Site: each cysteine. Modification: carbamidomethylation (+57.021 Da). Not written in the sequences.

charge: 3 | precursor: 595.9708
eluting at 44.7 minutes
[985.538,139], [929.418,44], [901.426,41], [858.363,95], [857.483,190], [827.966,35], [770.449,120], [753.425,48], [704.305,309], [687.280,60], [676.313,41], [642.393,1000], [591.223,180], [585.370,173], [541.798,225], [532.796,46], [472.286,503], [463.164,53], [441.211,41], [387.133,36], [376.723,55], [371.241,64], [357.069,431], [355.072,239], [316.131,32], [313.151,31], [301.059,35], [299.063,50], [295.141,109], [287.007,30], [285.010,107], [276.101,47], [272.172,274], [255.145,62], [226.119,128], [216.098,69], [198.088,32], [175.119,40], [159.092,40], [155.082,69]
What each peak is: [(175.119, "y1"), (272.172, "y2"), (371.241, "y3"), (472.286, "y4"), (585.370, "y5"), (642.393, "y6"), (770.449, "y7"), (857.483, "y8"), (985.538, "y10"), (541.798, "y11++"), (316.131, "b2"), (463.164, "b3"), (591.223, "b4"), (704.305, "b5"), (929.418, "b8"), (255.145, "y2-NH3"), (753.425, "y7-NH3"), (376.723, "y7-H2O++"), (532.796, "y11-H2O++"), (687.280, "b5-NH3"), (676.313, "a5"), (901.426, "a8"), (155.082, "int. PG"), (198.088, "int. SQ-H2O"), (216.098, "int. SQ"), (226.119, "int. PGA"), (276.101, "int. M[+15.9949]Q"), (313.151, "int. PGAS"), (441.211, "int. PGASQ"), (159.092, "immonium W")]
Sequences that fit:
1. WEM[+15.9949]QLPGASQGLTVPR	0.99
Chemical formula: C78H124N22O24S; Explained intensity: 78%; Bond coverage: 13 of 15; From protein: Paired box protein Pax-4 (PAX4, O43316); Protein positions: 233-248; Neutral mass: 1784.891 Da; Stretches of unproven order: W1-E2, G7-A8

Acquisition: The biological material was derived from Homo sapiens. Digestion of the proteins employed trypsin. Precursors were fragmented using HCD.